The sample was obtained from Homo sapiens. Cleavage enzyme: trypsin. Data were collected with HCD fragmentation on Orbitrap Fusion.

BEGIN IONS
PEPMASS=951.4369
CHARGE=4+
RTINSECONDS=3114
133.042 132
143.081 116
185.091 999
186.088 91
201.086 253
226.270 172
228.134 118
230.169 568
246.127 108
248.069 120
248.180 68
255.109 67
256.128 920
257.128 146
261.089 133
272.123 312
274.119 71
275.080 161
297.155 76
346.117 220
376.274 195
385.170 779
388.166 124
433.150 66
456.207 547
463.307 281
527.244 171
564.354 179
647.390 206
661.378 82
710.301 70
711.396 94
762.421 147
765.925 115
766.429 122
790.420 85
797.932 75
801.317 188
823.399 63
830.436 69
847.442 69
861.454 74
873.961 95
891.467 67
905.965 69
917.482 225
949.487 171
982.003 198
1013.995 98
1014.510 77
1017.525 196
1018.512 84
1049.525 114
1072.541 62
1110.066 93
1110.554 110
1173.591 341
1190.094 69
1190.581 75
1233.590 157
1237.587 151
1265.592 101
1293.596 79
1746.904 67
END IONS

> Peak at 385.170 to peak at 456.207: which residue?
Gap: 71.037 | Match: alanine (A) | Residue mass: 71.037

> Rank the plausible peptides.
{"[+42.0106]-AAAEAANC[+57.0215]IMEVSC[+57.0215]GQAESSEK[+229.1629]PNAEDM[+15.9949]TSK[+229.1629]": "99%"}

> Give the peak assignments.
376.274 y1
463.307 y2
564.354 y3
711.396 y4
1237.587 y9
797.932 y10^2+
905.965 y12^2+
949.487 y13^2+
1013.995 y14^2+
1049.525 y15^2+
1265.592 y19^2+
185.091 b2
256.128 b3
385.170 b4
456.207 b5
527.244 b6
801.317 b8
647.390 y4-CH4SO
762.421 y5-CH4SO
1173.591 y9-CH4SO
765.925 y10-CH4SO^2+
873.961 y12-CH4SO^2+
917.482 y13-CH4SO^2+
982.003 y14-CH4SO^2+
1017.525 y15-CH4SO^2+
1233.590 y19-CH4SO^2+
228.134 a3
143.081 internal-AA
186.088 internal-AN
201.086 internal-AE
246.127 internal-C[+57.0215]I-CO
248.069 internal-SC[+57.0215]
261.089 internal-ME
272.123 internal-AAE
274.119 internal-C[+57.0215]I
275.080 internal-NC[+57.0215]
346.117 internal-ANC[+57.0215]
388.166 internal-NC[+57.0215]I
433.150 internal-SC[+57.0215]GQ
133.042 Imm-C(cam)
230.169 whole tag
766.429 y10-CH4SO^2+ 13C

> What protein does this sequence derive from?
Isoform 3 of Protein arginine N-methyltransferase 1 (PRMT1, Q99873-3), residues 2 to 32 (not unique: other genes encoding it, 1).

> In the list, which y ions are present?
y1, y2, y3, y4, y9, y10, y12, y13, y14, y15 and y19.

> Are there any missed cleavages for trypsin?
Zero missed sites.